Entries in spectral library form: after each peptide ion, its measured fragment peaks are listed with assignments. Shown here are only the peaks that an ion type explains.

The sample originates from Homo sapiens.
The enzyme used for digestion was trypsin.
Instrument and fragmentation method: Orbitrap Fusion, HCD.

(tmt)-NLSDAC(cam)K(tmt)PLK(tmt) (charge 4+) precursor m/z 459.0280
133.043/7 <immonium C(cam)>
230.170/100 <cleaved tag>
293.710/7 <y3^2>
316.217/3 <a1>
344.212/35 <b1>
376.275/69 <y1>
429.303/7 <a2>
457.296/21 <b2>
472.342/10 <y4^2>
489.360/19 <y2>
552.355/6 <y5^2>
586.412/32 <y3>
587.873/4 <y6^2>
624.342/5 <b7^2>
641.347/3 <b4-18>
659.355/32 <b4>
Match probability: 0.99

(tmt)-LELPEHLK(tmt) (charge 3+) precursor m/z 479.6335
199.107/4 <internal-PE-28>
223.154/10 <internal-HL-28>
227.103/5 <internal-PE>
230.170/43 <cleaved tag>
251.151/5 <internal-HL>
267.109/4 <internal-EH>
313.713/30 <y3^2>
315.258/8 <a1>
343.253/19 <b1>
364.161/5 <internal-PEH>
376.274/98 <y1>
426.759/6 <y5^2>
444.301/9 <a2>
465.765/3 <b6-18^2>
472.295/93 <b2>
474.770/7 <b6^2>
489.359/100 <y2>
557.379/13 <a3>
585.379/91 <b3>
626.419/22 <y3>
682.433/9 <b4>
737.449/5 <y4-18>
755.461/7 <y4>
783.478/21 <a5>
811.474/52 <b5>
852.511/7 <y5>
Match probability: 0.99

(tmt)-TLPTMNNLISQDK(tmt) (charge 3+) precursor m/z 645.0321
201.124/8 <internal-IS>
229.093/14 <internal-NN>
230.170/86 <cleaved tag>
246.091/8 <internal-MN>
331.218/25 <b1>
376.275/73 <y1>
416.308/9 <a2>
444.303/70 <b2>
491.303/36 <y2>
602.334/11 <y3-17>
614.406/35 <a4>
619.361/20 <y3>
624.392/20 <b4-18>
642.402/63 <b4>
706.393/100 <y4>
773.442/40 <b5>
819.479/29 <y5>
887.488/27 <b6>
1114.605/10 <b8>
Match probability: 0.99

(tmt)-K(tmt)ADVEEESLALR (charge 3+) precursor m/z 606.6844
158.092/13 <y1-17>
175.119/69 <y1>
230.170/78 <cleaved tag>
271.176/9 <y2-17>
294.217/11 <b1^2>
387.249/100 <b3^2>
436.783/9 <b4^2>
501.305/24 <b5^2>
559.355/21 <y5>
565.826/22 <b6^2>
600.682/8 <p-18^3>
630.346/40 <b7^2>
664.857/25 <b8-18^2>
673.862/44 <b8^2>
688.395/12 <y6>
721.400/9 <b9-18^2>
730.406/10 <b9^2>
765.921/8 <b10^2>
817.439/17 <y7>
1045.548/31 <y9>
1231.617/12 <y11>
Match probability: 0.99

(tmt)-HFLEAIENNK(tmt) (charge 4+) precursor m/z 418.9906
120.080/29 <immonium F>
185.129/5 <internal-AI>
230.169/98 <cleaved tag>
243.132/5 <internal-LE>
257.651/15 <b2^2>
314.196/21 <b3^2>
339.234/5 <a1>
367.227/32 <b1>
376.275/100 <y1>
378.714/83 <b4^2>
405.229/5 <b5-18^2>
414.233/52 <b5^2>
473.291/8 <y2-17>
486.302/5 <a2>
490.316/15 <y2>
514.295/54 <b2>
587.333/5 <y3-17>
604.363/5 <y3>
627.376/20 <b3>
756.418/26 <b4>
827.456/33 <b5>
Match probability: 0.99